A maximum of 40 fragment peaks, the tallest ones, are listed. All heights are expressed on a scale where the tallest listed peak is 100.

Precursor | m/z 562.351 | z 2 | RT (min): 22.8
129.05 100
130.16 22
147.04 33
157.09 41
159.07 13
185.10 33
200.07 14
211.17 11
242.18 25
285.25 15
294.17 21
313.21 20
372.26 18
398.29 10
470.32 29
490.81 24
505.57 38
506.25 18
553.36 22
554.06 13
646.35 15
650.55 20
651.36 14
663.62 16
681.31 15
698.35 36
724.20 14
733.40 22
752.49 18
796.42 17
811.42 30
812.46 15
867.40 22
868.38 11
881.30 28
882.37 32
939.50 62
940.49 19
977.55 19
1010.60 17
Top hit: LAGALGRLPQK, 99%
Modified residues: none
Chemical formula: C50H90N16O13
Theoretical neutral mass: 1122.6873 Da
Explained intensity: 65%
Cleavages seen: 7 of 10
Species: Mus musculus
Precursor neutral mass: 1122.687 Da
Interpreted peaks:
- y1 +K, 147.04
- y3 +PQ, 372.26
- y6 +GRL, 698.35
- y7 +L, 811.42
- y8 +A, 882.37
- y9 +G, 939.50
- y9²⁺, 470.32
- y10 +A, 1010.60
- y10²⁺, 505.57
- b2 +LA, 185.10
- b3 +G, 242.18
- b4 +A, 313.21
- b8, 752.49
- b10 +PQ, 977.55
- y1-H2O, 129.05
- a2, 157.09
- a4, 285.25
- precursor-H2O²⁺, 553.36
- y7 M+1, 812.46
- y9 M+1, 940.49

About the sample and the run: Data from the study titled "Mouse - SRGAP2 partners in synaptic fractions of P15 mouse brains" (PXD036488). The sample material stems from Mus musculus. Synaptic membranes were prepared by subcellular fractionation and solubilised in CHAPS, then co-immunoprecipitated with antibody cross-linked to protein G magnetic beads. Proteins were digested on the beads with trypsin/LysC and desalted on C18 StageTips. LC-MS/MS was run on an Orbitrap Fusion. Conditions of this sample: strain: Swiss; material: brain synaptic membrane fraction; time: postnatal day 15; extract: co-immunoprecipitation, on-bead tryptic digest. Digestion protease: trypsin. Instrument and fragmentation method: Orbitrap Fusion, HCD. MS2 resolution: low (0.5 m/z tolerance).